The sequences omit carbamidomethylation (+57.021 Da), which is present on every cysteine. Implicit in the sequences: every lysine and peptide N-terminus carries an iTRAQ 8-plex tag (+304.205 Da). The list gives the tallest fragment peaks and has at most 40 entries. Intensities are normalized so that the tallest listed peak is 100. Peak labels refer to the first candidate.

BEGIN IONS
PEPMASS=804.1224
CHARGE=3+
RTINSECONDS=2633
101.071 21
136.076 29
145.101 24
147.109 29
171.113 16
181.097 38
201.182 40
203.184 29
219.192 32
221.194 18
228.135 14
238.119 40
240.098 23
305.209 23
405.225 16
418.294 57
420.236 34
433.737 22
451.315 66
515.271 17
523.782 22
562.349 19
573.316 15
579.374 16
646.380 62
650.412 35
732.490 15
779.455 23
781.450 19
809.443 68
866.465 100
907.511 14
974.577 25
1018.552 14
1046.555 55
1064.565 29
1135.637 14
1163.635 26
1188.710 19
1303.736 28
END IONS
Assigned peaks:
- 866.465: b6
- 809.443: b5
- 451.315: y1
- 646.380: b4
- 418.294: b1
- 1046.555: b8-H2O
- 650.412: y3
- 136.076: immonium Y
- 1064.565: b8
- 1163.635: b9
- 305.209: intact tag
- 779.455: y4
- 101.071: immonium Q
- 562.349: y2-NH3
- 781.450: a5
- 579.374: y2
- 228.135: internal-VQ
- 1135.637: a9
- 1018.552: y6-NH3
- 907.511: y5
Call: LGGNYGPTVLVQQEAQK
Est. probability: 99%
Chemical formula: C93[13C]14H176N28[15N]2O32 | Monoisotopic mass: 2409.3477 Da | Mass error: -1.0 ppm | Matched intensity: 58% | Backbone bonds with an ion: 11 of 16 | Protein: Branched-chain-amino-acid aminotransferase (BCAT2, A0A452DW49) | Protein positions: 231-247 | Species: Capra hircus

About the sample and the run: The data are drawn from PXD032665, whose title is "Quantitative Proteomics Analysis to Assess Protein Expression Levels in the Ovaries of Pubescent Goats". The sample was sourced from Capra hircus. Sample conditions: strain: Anhui white goat; material: ovary; itraq mix: prepubertal and pubertal ovaries. Proteins were proteolysed with trypsin. The instrument used was Q Exactive HF.